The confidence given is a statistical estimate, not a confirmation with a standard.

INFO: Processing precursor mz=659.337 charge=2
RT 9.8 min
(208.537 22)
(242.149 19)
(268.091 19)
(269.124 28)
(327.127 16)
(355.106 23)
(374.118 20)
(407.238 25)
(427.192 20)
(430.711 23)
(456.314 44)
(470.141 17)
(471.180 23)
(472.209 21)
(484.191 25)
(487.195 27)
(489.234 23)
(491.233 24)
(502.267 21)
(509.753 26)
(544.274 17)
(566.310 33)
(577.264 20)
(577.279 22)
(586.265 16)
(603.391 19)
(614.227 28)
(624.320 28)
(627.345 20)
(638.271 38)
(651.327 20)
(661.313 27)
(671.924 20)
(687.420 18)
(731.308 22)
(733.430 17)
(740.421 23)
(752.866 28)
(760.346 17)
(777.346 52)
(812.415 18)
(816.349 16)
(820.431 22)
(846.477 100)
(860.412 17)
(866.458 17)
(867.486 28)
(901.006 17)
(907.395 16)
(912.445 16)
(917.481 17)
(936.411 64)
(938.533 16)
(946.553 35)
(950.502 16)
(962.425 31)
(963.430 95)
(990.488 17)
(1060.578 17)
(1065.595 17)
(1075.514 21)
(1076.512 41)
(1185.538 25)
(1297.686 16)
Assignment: (cam)-SNNVNEFPVLK - tentative
Peak labels: 846.477 -> y7, 456.314 -> y4, 472.209 -> b4, 603.391 -> y5, 586.265 -> b5

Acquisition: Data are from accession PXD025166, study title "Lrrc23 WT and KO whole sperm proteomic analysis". Species sampled: Mus musculus. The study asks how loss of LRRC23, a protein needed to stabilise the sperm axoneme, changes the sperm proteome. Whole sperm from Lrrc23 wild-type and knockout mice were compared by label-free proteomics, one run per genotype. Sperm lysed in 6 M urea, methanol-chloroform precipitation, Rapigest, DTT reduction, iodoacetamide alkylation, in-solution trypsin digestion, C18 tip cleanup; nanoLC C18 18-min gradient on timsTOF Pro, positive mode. Recorded for this sample: material: sperm; genotype: Lrrc23 knockout; extract: urea lysate, trypsin digest. The digestion used trypsin. Instrument of acquisition: timsTOF Pro.